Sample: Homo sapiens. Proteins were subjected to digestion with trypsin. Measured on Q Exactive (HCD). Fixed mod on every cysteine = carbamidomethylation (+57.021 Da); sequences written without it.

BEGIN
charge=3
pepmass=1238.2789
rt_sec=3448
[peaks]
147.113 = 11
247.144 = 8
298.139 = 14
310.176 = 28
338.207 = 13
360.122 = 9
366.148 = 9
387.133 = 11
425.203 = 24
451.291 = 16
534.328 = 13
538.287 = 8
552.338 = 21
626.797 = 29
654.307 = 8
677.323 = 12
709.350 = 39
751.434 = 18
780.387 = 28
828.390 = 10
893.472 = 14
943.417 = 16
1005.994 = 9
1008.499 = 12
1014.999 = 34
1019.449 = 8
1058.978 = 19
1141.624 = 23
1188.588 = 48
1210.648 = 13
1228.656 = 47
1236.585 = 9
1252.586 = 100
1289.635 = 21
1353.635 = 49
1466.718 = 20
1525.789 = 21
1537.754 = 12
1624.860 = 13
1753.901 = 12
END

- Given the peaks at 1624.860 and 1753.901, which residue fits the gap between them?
  Taking the difference yields 129.041, in agreement with glutamate (E), residue mass 129.043.

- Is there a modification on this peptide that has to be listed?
  Yes. Modification(s): cyclisation to pyroglutamate on the N-terminus, oxidation on M18 and oxidation on M24.

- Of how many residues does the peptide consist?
  The peptide is 33 residues long.

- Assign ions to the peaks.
  147.113 → y1
310.176 → y2
425.203 → y3
538.287 → y4
709.350 → y6
780.387 → y7
893.472 → y8
1008.499 → y9
1252.586 → y11
626.797 → y11 2+
1353.635 → y12
677.323 → y12 2+
1466.718 → y13
1537.754 → y14
338.207 → b3
451.291 → b4
552.338 → b5
751.434 → b7
1141.624 → b10
1228.656 → b11
1525.789 → b14
1624.860 → b15
1753.901 → b16
1014.999 → b18 2+
1188.588 → y11-CH4SO
1289.635 → y12-CH4SO
534.328 → b5-H2O
1210.648 → b11-H2O
1005.994 → b18-H2O 2+
298.139 → PAE internal
360.122 → PM(ox)D internal
366.148 → M(ox)FA internal
654.307 → PAEVEQ internal

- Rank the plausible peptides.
  - (pyro)-QLLLTQADKFSPAEVEQM(ox)FALTPM(ox)DLAGNIDYK 99%

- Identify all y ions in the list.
  y1, y2, y3, y4, y6, y7, y8, y9, y11, y12, y13 and y14.

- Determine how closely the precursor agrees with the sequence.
  The calculated value is m/z 1238.2757, and the resulting error is +2.6 ppm.

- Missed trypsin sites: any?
  The enzyme failed to cut after K9, giving a count of 1.